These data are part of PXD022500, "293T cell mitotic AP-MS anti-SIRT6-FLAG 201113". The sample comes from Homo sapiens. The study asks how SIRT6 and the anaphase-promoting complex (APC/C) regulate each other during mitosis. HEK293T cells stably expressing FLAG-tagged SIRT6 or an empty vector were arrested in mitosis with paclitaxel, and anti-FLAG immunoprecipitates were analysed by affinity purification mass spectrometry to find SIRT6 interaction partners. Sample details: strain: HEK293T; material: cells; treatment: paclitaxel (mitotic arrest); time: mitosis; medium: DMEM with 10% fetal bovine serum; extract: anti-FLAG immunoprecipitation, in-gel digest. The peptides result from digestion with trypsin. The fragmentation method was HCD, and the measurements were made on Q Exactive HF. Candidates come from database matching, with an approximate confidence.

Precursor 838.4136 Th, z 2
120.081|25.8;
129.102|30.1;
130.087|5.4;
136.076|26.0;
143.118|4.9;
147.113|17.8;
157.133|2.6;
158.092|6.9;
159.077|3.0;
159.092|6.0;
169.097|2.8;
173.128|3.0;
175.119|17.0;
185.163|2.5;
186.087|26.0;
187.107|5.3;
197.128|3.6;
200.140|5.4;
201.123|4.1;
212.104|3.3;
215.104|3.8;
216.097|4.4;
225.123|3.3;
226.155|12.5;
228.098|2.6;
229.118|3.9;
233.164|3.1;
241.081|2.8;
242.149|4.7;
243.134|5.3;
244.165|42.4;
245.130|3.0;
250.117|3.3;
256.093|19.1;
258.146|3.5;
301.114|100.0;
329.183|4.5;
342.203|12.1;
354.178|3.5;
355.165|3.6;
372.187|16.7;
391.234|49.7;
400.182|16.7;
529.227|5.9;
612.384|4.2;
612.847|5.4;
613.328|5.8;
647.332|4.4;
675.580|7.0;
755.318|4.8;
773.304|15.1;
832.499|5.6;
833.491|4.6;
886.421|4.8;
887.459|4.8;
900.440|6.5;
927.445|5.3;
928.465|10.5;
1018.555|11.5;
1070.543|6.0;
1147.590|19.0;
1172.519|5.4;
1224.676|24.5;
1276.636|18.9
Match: (+57.02)-AGDVEEDASQLIFPK
Confidence: 75%
Other candidates: none in contention
Precursor neutral mass: 1674.813 Da
Interpreted peaks:
m/z 120.081: imm F
m/z 129.102: y1-H2O
m/z 130.087: y1-NH3
m/z 147.113: y1
m/z 158.092: a2
m/z 159.077: int AS
m/z 186.087: b2
m/z 187.107: int DV-CO
m/z 201.123: int VE-CO
m/z 215.104: int DV
m/z 216.097: int SQ
m/z 226.155: y2-H2O
m/z 229.118: int VE
m/z 242.149: int QL
m/z 244.165: y2
m/z 245.130: int FP
m/z 301.114: b3
m/z 329.183: int SQL
m/z 372.187: a4
m/z 391.234: y3
m/z 400.182: b4
m/z 529.227: b5
m/z 773.304: b7
m/z 832.499: y7
m/z 1018.555: y9
m/z 1147.590: y10
m/z 1172.519: b11
m/z 1276.636: y11